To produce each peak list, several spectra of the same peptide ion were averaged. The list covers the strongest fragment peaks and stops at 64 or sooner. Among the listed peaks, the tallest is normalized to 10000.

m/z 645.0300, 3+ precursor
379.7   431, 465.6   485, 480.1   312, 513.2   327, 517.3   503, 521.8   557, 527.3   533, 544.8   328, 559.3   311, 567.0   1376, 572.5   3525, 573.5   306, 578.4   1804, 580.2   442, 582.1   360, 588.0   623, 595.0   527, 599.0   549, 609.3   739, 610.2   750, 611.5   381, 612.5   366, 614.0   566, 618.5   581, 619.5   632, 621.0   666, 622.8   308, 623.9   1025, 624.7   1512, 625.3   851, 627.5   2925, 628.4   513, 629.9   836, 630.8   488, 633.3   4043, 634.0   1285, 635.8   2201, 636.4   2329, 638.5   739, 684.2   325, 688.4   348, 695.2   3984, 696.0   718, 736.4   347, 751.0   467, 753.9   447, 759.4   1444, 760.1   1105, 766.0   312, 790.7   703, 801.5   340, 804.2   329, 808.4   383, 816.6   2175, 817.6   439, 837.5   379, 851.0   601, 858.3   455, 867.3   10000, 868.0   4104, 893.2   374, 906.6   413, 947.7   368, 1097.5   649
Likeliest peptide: SLTNELSFIVAGLRPSTK
How sure: 99%
Modified residues: none
Chemical formula: C86H145N23O27
Monoisotopic mass: 1932.0680 Da
Residues whose order the peaks leave open: S1-L2, F8-K18
Fragment annotation:
* 595.0 = y11++
* 638.5 = y12++
* 695.2 = y13++
* 759.4 = y14++
* 816.6 = y15++
* 867.3 = y16++
* 578.4 = y16+++
* 572.5 = y16-H2O+++

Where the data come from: The sample comes from Schizosaccharomyces pombe. Tandem mass spectra were obtained by CID. Expect fragment mass errors of up to 0.5 m/z.